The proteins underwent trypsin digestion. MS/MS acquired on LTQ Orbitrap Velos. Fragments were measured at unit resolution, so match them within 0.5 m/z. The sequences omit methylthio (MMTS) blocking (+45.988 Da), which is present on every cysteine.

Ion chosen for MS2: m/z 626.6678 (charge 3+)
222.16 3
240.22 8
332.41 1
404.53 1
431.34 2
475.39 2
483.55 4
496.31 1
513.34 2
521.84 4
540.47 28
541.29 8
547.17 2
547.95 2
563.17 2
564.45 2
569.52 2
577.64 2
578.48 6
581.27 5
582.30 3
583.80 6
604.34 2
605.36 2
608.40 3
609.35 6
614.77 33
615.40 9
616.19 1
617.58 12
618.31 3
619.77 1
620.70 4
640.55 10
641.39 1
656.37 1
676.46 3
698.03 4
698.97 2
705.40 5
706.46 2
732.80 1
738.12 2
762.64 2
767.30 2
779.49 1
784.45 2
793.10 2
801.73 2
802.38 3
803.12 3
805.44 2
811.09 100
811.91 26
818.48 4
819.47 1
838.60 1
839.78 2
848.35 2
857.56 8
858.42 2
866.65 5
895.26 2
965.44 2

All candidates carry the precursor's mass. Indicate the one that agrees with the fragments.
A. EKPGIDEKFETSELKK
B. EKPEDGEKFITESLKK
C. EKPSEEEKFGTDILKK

The answer is B.

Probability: 99%
What each peak is: 811.09 (y14++) | 640.55 (y11++) | 857.56 (b15-H2O++) | 240.22 (b2-H2O+) | 705.40 (y6+) | 581.27 (b5-H2O+) | 483.55 (y8++) | 818.48 (y7+) | 698.03 (y12++) | 965.44 (y8+) | 706.46 (y6+ M+1) | 819.47 (y7+ M+1)